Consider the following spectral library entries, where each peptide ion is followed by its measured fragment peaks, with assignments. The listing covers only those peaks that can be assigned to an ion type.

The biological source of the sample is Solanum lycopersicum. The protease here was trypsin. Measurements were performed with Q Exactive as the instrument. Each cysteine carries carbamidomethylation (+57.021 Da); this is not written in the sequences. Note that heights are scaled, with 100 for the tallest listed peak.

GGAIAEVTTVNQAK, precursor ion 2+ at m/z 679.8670
129.102 <23> = y1-H2O
130.086 <7> = y1-NH3
147.113 <11> = y1
157.133 <25> = internal-AI-CO
185.128 <19> = internal-AI
186.087 <77> = b3
201.087 <10> = internal-AE
243.110 <8> = internal-NQ
271.176 <57> = a4
299.172 <27> = b4
328.198 <10> = y3-H2O
342.213 <22> = a5
370.207 <10> = b5
443.229 <12> = y4-NH3
460.251 <62> = y4
499.252 <10> = b6
559.323 <11> = y5
660.366 <38> = y6
761.415 <100> = y7
860.482 <55> = y8
989.522 <52> = y9
1060.562 <92> = y10
How sure: almost certain

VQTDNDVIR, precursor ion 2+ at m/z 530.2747
175.119 <45> = y1
211.108 <21> = b2-NH3
213.160 <4> = internal-VI
228.134 <31> = b2
288.203 <12> = y2
387.274 <12> = y3
471.737 <27> = y8-H2O 2+
502.301 <4> = y4
616.342 <27> = y5
731.370 <15> = y6
832.415 <100> = y7
943.441 <19> = y8-NH3
960.481 <12> = y8
How sure: almost certain

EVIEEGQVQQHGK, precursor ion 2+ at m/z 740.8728
201.123 <77> = a2
204.135 <13> = y2
211.108 <8> = b2-H2O
215.139 <9> = internal-IE-CO
229.118 <97> = b2
243.134 <40> = internal-IE
259.093 <13> = internal-EE
324.192 <14> = b3-H2O
341.195 <44> = y3
505.759 <9> = y9 2+
570.275 <11> = y10 2+
597.312 <30> = y5
626.819 <19> = y11 2+
696.377 <29> = y6
731.865 <15> = precursor-H2O 2+
881.460 <100> = y8
992.495 <12> = y9-H2O
1010.501 <50> = y9
1121.531 <10> = y10-H2O
1139.544 <61> = y10
1252.640 <13> = y11
How sure: almost certain

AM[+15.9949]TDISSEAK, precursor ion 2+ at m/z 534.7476
129.102 <41> = y1-H2O
130.086 <7> = y1-NH3
147.113 <22> = y1
155.081 <19> = b2-CH4SO
199.071 <5> = internal-TD-H2O
200.140 <8> = y2-H2O
217.082 <16> = internal-TD
218.150 <49> = y2
219.079 <46> = b2
256.129 <6> = b3-CH4SO
329.181 <8> = y3-H2O
347.194 <5> = y3
434.226 <21> = y4
490.228 <7> = y9-H2O 2+
502.750 <18> = precursor-CH4SO 2+
521.256 <56> = y5
634.339 <37> = y6
749.364 <41> = y7
832.406 <16> = y8-H2O
850.414 <100> = y8
How sure: almost certain

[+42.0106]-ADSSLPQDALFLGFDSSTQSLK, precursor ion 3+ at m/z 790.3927
114.055 <13> = b1
120.081 <83> = immonium F
147.113 <12> = y1
211.145 <11> = internal-LP
226.119 <16> = internal-PQ
229.083 <57> = b2
298.104 <27> = b3-H2O
316.114 <11> = b3
341.145 <54> = internal-PQD
385.134 <82> = b4-H2O
412.184 <44> = internal-PQDA
498.220 <12> = b5-H2O
525.268 <36> = internal-PQDAL
663.370 <10> = y6
672.337 <15> = internal-PQDALF
750.406 <16> = y7
865.433 <16> = y8
1012.482 <28> = y9
1069.517 <100> = y10
1182.605 <31> = y11
1329.680 <34> = y12
How sure: highly likely